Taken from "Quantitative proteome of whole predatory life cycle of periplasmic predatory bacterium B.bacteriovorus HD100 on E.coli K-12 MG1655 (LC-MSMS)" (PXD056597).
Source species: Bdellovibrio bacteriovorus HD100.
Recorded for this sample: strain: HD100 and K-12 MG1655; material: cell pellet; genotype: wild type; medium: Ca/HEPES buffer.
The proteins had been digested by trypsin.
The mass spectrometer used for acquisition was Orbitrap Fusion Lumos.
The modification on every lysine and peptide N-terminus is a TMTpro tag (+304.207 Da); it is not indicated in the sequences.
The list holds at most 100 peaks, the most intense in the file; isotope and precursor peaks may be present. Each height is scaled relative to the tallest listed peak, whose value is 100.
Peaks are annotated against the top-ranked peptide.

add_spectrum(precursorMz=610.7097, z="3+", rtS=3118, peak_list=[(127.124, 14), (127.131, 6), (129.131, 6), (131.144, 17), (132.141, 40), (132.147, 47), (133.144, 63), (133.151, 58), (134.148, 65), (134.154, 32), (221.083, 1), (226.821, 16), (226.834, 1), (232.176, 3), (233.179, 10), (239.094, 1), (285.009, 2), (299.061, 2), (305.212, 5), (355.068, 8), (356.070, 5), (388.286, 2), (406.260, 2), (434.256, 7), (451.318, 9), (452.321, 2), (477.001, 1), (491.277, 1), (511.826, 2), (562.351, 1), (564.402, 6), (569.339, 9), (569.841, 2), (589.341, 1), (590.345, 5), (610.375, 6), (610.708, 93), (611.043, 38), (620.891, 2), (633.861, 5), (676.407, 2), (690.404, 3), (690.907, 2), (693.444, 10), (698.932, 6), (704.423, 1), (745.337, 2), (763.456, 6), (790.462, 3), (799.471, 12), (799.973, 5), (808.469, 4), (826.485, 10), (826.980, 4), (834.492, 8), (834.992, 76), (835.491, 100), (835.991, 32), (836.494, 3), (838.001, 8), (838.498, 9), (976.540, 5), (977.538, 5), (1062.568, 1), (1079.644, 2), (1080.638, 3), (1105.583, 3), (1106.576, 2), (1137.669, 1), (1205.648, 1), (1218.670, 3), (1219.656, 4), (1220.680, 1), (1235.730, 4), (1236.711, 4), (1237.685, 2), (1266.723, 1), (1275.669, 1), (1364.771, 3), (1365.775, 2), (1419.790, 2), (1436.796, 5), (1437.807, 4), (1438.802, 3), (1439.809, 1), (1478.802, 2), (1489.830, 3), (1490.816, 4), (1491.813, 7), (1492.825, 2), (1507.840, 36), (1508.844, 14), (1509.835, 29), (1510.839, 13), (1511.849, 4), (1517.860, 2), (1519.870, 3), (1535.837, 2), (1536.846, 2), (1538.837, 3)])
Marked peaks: 127.124 is reporter; 127.131 is reporter; 129.131 is reporter; 131.144 is reporter; 132.141 is reporter; 132.147 is reporter; 133.144 is reporter; 133.151 is reporter; 134.148 is reporter; 134.154 is reporter; 305.212 is intact tag; 406.260 is a1; 434.256 is b1; 451.318 is y1; 452.321 is y1 13C; 491.277 is b2; 511.826 is b4²⁺; 562.351 is a3; 564.402 is y2; 569.339 is b5²⁺; 569.841 is b5²⁺ 13C; 590.345 is b3; 610.708 is parent³⁺; 611.043 is parent³⁺ 13C; 620.891 is y5²⁺; 633.861 is b6²⁺; 690.404 is b7²⁺; 690.907 is b7²⁺ 13C; 693.444 is y3; 698.932 is y7²⁺; 790.462 is y4-H2O; 808.469 is y4; 1137.669 is b5; 1266.723 is b6
Rank 1: EGVKDELK, confident
Modified residues: only the fixed ones; Molecular formula: C63[13C]21H143N13[15N]6O24; Theoretical neutral mass: 1829.1080 Da; Mass error: -0.4 ppm; Intensity explained: 52%; Bond coverage: 7 of 7; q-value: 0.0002; Species: Bdellovibrio bacteriovorus; Neutral mass: 1829.107 Da; Residues whose order the peaks leave open: none